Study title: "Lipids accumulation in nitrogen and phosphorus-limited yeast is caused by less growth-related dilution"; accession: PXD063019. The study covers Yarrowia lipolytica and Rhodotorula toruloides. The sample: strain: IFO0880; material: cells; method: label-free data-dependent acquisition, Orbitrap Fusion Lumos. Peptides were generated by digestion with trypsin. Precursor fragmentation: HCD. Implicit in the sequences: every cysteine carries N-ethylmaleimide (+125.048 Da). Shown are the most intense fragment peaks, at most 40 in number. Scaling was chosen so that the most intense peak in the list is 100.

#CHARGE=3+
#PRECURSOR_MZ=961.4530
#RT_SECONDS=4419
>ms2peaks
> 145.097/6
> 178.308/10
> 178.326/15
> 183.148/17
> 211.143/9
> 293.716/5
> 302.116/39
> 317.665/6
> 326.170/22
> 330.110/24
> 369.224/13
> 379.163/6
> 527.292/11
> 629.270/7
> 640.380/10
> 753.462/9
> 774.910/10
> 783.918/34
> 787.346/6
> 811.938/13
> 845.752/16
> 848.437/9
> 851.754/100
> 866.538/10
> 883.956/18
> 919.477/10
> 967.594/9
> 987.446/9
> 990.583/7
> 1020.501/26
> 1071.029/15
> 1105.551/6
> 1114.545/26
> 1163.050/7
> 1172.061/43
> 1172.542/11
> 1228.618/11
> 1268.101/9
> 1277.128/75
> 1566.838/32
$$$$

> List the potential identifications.
TCPLDSTDSAAEPDYSHTLILGTPPR - 0.99

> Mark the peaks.
183.15 -> int PL-CO, 211.14 -> int PL, 302.12 -> a(2), 326.17 -> int PLD, 330.11 -> b(2), 369.22 -> y(3), 527.29 -> y(5), 640.38 -> y(6), 753.46 -> y(7), 774.91 -> y(14)-H2O++, 783.92 -> y(14)++, 848.44 -> y(15)++, 851.75 -> y(24)+++, 866.54 -> y(8), 883.96 -> y(16)++, 919.48 -> y(17)++, 967.59 -> y(9), 1020.50 -> y(19)++, 1071.03 -> y(20)++, 1105.55 -> y(21)-H2O++, 1114.55 -> y(21)++, 1163.05 -> y(22)-H2O++, 1172.06 -> y(22)++, 1277.13 -> y(24)++, 1566.84 -> y(14)